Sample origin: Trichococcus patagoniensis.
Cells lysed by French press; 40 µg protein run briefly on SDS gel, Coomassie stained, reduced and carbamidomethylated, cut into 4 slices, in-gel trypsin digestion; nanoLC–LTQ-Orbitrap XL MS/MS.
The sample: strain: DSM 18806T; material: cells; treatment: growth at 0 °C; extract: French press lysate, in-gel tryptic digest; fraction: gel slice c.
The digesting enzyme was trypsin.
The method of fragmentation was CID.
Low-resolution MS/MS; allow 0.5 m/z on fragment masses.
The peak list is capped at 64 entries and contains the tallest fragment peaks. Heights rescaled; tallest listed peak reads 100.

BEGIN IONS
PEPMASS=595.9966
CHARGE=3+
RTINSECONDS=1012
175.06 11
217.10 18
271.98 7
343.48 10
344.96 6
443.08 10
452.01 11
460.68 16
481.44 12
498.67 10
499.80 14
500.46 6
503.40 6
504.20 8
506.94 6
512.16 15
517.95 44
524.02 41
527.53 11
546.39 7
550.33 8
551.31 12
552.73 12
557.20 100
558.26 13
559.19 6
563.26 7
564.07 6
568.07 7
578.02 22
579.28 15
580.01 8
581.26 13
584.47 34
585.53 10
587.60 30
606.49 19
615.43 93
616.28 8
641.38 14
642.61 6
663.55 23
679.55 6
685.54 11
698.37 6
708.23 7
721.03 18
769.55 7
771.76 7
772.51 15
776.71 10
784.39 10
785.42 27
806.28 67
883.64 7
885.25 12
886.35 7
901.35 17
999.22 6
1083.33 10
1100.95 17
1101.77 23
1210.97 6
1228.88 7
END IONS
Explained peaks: y1 (175.06), b2 (217.10), y2-H2O (271.98), y6(2+) (343.48), y9(2+) or b14(3+) (499.80), y14(3+) (524.02), b10(2+) (551.31), y5 (557.20), y5+i (558.26), b11-H2O(2+) (606.49), b11(2+) (615.43), y12(2+) (663.55), y6 (685.54), y13(2+) (721.03), y14(2+) (785.42), b15(2+) (806.28), b8 (901.35)
What it could be:
1. TDEDKAKLSLKPVADR: 0.99
PTMs: none
Monoisotopic mass: 1784.9632 Da
Cleavages seen: 7 of 15
From protein: Phosphoglycerate kinase (pgk, A0A2T5IN96)
Organism: Trichococcus patagoniensis
Neutral mass: 1784.968 Da